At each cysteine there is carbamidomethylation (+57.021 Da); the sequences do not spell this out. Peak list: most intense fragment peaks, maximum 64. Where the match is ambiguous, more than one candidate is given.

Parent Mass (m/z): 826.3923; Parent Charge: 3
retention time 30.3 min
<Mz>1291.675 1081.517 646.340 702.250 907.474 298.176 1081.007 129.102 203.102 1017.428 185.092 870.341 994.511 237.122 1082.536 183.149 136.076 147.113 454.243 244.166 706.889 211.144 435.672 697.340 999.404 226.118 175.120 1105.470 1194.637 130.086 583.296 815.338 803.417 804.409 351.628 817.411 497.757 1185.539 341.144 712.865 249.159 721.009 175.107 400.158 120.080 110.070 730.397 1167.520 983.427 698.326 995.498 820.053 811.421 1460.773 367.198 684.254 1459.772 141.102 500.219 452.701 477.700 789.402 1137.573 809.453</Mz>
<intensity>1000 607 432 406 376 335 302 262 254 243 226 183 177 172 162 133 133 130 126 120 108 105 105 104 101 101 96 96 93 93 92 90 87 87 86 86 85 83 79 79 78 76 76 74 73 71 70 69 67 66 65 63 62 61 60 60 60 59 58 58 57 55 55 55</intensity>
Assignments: 110.070 = immonium H, 175.107 = a2, 175.120 = y1, 183.149 = internal LP-28, 185.092 = b2-18, 203.102 = b2, 211.144 = internal LP, 226.118 = internal PQ, 298.176 = b3-18, 341.144 = internal PQD, 454.243 = y8^2, 497.757 = y9^2, 583.296 = y5, 646.340 = y12^2, 697.340 = y6, 730.397 = y14^2, 907.474 = y8, 994.511 = y9, 1194.637 = y11, 1291.675 = y12, 1459.772 = y14, 1460.773 = y14+i
Peptide call: TTLPQDCSN[Deamidated]PAPLSSPLNGVHDR
Match probability: 35%
Alternative assignments: TTLPQDCSNPAPLSSPLNGVHDR selected as M+1 (confidence 30%); TTLPQ[Deamidated]DCSNPAPLSSPLNGVHDR (confidence 25%)
From protein: Beta-galactosidase (GLB1, P16278)
Residues: 420-442
Protein's organism: Homo sapiens

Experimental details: Species of origin: Homo sapiens. The proteins underwent trypsin digestion. Ions fragmented via HCD.